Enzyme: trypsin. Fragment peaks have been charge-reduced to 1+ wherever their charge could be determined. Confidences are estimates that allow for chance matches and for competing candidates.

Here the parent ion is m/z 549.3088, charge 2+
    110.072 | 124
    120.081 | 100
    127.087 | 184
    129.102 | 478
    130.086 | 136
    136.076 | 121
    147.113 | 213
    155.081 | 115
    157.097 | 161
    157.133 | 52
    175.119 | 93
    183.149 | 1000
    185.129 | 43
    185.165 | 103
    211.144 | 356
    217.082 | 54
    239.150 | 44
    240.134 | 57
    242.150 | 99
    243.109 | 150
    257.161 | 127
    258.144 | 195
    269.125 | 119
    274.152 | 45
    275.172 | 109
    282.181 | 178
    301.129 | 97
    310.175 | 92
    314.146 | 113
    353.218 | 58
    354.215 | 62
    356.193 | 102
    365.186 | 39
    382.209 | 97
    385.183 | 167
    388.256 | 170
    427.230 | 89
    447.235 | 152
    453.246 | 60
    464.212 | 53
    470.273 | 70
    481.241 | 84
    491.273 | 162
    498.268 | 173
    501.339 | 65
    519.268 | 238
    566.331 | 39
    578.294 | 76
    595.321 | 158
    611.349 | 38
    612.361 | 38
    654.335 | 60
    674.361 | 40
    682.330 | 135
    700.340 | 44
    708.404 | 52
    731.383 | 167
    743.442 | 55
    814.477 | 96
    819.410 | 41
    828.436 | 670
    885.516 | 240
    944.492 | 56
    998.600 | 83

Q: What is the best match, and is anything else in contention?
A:
1) GVIPGNLHYK (confident, 99%)

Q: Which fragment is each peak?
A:
m/z 110.072: Imm-H
m/z 129.102: a2
m/z 130.086: y1-NH3
m/z 136.076: Imm-Y
m/z 147.113: y1
m/z 157.097: b2
m/z 269.125: internal-PGN
m/z 310.175: y2
m/z 382.209: internal-IPGN
m/z 447.235: y3
m/z 519.268: internal-PGNLH
m/z 674.361: y5
m/z 682.330: internal-PGNLHY
m/z 731.383: y6
m/z 828.436: y7

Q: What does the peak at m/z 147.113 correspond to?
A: That peak, m/z 147.113, is y1: the last residue (K), charge 1+.

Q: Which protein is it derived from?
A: Fatty acid synthase (SFRICE_016610, A0A2H1WN88, Spodoptera frugiperda), residues 426 to 435; number of other genes with the same peptide: 2.

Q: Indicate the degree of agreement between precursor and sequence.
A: m/z (calc) = 549.3087; error = +0.1 ppm.